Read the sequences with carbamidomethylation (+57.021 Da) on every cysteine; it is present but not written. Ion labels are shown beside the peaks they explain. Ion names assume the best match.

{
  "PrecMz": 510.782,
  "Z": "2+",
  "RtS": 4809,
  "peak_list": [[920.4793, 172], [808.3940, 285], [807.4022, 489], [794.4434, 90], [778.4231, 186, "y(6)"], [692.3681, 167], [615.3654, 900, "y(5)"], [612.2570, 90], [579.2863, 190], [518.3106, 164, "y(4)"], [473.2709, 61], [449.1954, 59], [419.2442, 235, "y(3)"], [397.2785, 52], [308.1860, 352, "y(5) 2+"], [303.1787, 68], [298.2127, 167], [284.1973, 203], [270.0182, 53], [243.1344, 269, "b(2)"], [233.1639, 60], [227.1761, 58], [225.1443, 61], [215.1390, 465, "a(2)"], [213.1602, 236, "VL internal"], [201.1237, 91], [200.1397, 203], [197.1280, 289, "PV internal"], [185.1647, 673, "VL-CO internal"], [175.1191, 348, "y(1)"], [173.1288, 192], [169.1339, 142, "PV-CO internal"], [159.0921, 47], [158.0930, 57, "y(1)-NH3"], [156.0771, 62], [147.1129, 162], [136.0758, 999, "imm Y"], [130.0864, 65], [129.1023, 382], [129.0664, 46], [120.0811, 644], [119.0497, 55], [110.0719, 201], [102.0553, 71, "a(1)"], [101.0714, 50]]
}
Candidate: ELYPVLMR
Assignment confidence: very strong
PTMs: none
Calculated mass: 1019.5474 Da
Bond coverage: 5 of 7
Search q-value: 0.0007
Protein match: RNA polymerase II-associated protein 1 (RPAP1, Q9BWH6)
Protein positions: 693-700
Organism: Homo sapiens
Neutral mass: 1019.549 Da
Order not shown by the fragments: E1-L2, L6-M7

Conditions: The specimen is from Homo sapiens. Experimental condition: strain: U2OS; material: cells. Cleavage enzyme: trypsin. Analysis was carried out on Q Exactive.